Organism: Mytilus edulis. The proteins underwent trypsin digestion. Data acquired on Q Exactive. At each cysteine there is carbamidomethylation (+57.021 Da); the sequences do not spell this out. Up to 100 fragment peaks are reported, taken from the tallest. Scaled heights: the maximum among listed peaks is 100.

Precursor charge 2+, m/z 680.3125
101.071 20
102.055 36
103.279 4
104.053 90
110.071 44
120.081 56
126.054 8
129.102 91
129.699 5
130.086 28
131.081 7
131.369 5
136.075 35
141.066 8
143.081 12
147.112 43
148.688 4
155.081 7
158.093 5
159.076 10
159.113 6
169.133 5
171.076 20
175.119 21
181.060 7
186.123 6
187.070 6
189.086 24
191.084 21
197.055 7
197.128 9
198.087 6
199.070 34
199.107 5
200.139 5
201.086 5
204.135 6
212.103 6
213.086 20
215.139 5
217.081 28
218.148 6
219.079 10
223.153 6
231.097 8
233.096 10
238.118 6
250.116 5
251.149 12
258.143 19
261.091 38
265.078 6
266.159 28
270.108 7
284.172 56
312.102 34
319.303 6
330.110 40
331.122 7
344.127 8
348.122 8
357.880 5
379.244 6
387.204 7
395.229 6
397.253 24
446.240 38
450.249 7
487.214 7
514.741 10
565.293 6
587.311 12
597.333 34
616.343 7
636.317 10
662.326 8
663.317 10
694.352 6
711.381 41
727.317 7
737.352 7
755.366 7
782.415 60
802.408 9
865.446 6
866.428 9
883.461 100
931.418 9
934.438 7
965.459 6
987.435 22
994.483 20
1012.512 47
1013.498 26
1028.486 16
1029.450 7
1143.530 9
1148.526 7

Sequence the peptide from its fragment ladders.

Precursor m/z 680.3125 at 2+ works out to 1358.610 Da neutral mass.

From a start of water plus a proton (19.018), the y ions read from the C-terminal end:
y1 147.112: +128.094 = K
y2 284.172: +137.060 = H
y3 397.253: +113.081 = L/I
y5 597.333: +200.080 = a mass that would fit A + E
y6 711.381: +114.048 = N
y7 782.415: +71.034 = A
y8 883.461: +101.046 = T
y9 1012.512: +129.051 = E
Intact peptide (MH+) less the final y ion: 347.11 = a gap of unknown composition

b ladder, read from the N-terminal end, beginning with a proton (1.007):
b2 217.081: +216.074 = a mass that would fit D + T, or E + S
b3 348.122: +131.041 = M

Sequence with mass gaps: (216.074 Da)METAN(200.080 Da)LHK. L is written for L/I.

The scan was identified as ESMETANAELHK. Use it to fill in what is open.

216.074 Da is ES, whose residues add up to 216.075.
200.080 Da is AE, whose residues add up to 200.080.
Peptide mass: 1358.614 Da (calculated).

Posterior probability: 0.99
Peak assignments: 147.11 -> y(1) | 284.17 -> y(2) | 397.25 -> y(3) | 597.33 -> y(5) | 711.38 -> y(6) | 782.42 -> y(7) | 883.46 -> y(8) | 1012.51 -> y(9) | 1143.53 -> y(10) | 217.08 -> b(2) | 348.12 -> b(3) | 129.10 -> y(1)-H2O | 130.09 -> y(1)-NH3 | 266.16 -> y(2)-H2O | 379.24 -> y(3)-H2O | 694.35 -> y(6)-NH3 | 865.45 -> y(8)-H2O | 866.43 -> y(8)-NH3 | 994.48 -> y(9)-H2O | 199.07 -> b(2)-H2O | 330.11 -> b(3)-H2O | 102.06 -> a(1) | 189.09 -> a(2) | 191.08 -> SM-CO internal | 201.09 -> AE internal | 213.09 -> ET-H2O internal | 219.08 -> SM internal | 223.15 -> LH-CO internal | 231.10 -> ET internal | 233.10 -> ME-CO internal | 251.15 -> LH internal | 261.09 -> ME internal | 104.05 -> M immonium | 110.07 -> H immonium